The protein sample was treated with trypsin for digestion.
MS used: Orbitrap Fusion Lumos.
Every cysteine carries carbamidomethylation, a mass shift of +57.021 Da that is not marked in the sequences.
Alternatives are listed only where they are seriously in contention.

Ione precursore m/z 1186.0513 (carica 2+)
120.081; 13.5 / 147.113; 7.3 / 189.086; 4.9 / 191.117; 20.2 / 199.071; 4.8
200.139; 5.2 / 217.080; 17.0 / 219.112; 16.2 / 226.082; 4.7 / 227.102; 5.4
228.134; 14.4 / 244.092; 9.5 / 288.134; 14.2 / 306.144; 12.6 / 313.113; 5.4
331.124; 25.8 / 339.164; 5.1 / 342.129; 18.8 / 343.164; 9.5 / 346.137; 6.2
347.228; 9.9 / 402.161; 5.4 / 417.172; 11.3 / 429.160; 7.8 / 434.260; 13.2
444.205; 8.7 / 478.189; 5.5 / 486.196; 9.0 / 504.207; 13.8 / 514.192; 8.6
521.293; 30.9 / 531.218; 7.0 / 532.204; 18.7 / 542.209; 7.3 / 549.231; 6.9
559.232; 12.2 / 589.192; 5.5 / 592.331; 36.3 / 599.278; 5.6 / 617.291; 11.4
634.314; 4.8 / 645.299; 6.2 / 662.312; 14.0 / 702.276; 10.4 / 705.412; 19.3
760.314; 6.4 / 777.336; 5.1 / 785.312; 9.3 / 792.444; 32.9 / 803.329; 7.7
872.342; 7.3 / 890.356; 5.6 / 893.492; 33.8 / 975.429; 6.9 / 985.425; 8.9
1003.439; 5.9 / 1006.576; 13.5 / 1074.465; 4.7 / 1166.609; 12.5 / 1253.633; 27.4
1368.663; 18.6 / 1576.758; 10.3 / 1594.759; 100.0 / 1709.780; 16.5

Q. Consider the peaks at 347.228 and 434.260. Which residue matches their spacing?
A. The gap equals 87.032 and corresponds to serine (S), which has a residue mass of 87.032.

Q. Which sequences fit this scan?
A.
  AFSENLDPEDSCLTSLASSSLK	99%

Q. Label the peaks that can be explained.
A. 120.081 [immonium F], 147.113 [y1], 189.086 [int TS], 191.117 [a2], 199.071 [int SE-H2O], 200.139 [int NL-CO], 217.080 [int SE], 219.112 [b2], 226.082 [int EN-H2O], 227.102 [int PE], 228.134 [int NL], 244.092 [int EN], 288.134 [b3-H2O], 306.144 [b3], 313.113 [int SEN-H2O], 331.124 [int SEN], 342.129 [int DPE], 347.228 [y3], 417.172 [b4-H2O], 429.160 [int PEDS], 434.260 [y4], 444.205 [int SENL], 478.189 [int FSEN], 521.293 [y5], 531.218 [b5-H2O], 532.204 [b5-NH3], 549.231 [b5], 589.192 [int PEDSC], 592.331 [y6], 634.314 [a6], 662.312 [b6], 702.276 [int PEDSCL], 705.412 [y7], 760.314 [b7-NH3], 777.336 [b7], 792.444 [y8], 893.492 [y9], 985.425 [b9-H2O], 1003.439 [b9], 1006.576 [y10], 1166.609 [y11], 1253.633 [y12], 1368.663 [y13], 1576.758 [y15-H2O], 1594.759 [y15], 1709.780 [y16]

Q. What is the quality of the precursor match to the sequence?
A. The error is -0.7 ppm, given a calculated m/z of 1186.0521.

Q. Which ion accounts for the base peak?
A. m/z 1594.759 corresponds to y15, i.e. the last 15 residues (PEDSCLTSLASSSLK), charge 1+.